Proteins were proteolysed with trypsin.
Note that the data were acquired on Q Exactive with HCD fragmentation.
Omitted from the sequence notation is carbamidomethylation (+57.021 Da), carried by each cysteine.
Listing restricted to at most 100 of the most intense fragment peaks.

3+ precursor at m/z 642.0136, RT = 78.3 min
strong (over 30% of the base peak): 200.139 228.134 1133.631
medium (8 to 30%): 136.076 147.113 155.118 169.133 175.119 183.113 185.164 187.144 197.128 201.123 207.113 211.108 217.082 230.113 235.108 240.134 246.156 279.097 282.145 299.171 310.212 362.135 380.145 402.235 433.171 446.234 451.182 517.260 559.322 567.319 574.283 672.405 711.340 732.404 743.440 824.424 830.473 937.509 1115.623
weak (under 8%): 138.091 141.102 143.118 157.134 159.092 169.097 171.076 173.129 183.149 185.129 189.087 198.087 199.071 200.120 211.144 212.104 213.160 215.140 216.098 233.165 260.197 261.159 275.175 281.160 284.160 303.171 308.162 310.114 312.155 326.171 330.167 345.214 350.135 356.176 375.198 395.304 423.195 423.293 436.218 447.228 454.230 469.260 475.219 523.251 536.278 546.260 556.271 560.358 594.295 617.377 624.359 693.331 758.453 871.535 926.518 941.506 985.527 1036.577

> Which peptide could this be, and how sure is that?
#1 NLAYDTLPVLIHGN[Deamidated]GPTK 0.99

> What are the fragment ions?
136.08 [immonium Y] | 147.11 [y1] | 157.13 [int(LA-CO)] | 169.13 [int(PV-CO)] | 183.15 [int(LP-CO)] | 185.13 [int(LA)] | 185.16 [int(VL-CO)] | 187.14 [int(TL-CO)] | 189.09 [int(DT-CO)] | 197.13 [int(PV)] | 199.07 [int(DT-H2O)] | 200.14 [a2] | 207.11 [int(AY-CO)] | 211.11 [b2-NH3] | 211.14 [int(LP)] | 213.16 [int(VL)] | 215.14 [int(TL)] | 217.08 [int(DT)] | 228.13 [b2] | 235.11 [int(AY)] | 279.10 [int(YD)] | 281.16 [b3-H2O] | 282.15 [b3-NH3] | 299.17 [b3] | 310.11 [int(HGN[Deamidated])] | 310.21 [int(LPV)] | 312.16 [int(DTL-H2O)] | 330.17 [int(DTL)] | 345.21 [y3] | 350.14 [int(AYD)] | 356.18 [y7^2+] | 362.14 [int(YDT-H2O)] | 380.15 [int(YDT)] | 402.24 [y4] | 423.20 [int(IHGN[Deamidated])] | 423.29 [int(LPVL)] | 451.18 [int(AYDT)] | 469.26 [y9^2+] | 517.26 [y5] | 556.27 [y6-H2O] | 560.36 [int(PVLIH)] | 567.32 [y11^2+] | 574.28 [y6] | 617.38 [int(PVLIHG)] | 693.33 [y7-H2O] | 711.34 [y7] | 824.42 [y8] | 937.51 [y9] | 1036.58 [y10] | 1115.62 [y11-H2O] | 1133.63 [y11]

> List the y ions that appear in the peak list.
y1, y3, y4, y5, y6, y7, y8, y9, y10 and y11.

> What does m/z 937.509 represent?
The peak at m/z 937.509 is the ion y9, which here means the last 9 residues (LIHGNGPTK), charge 1+.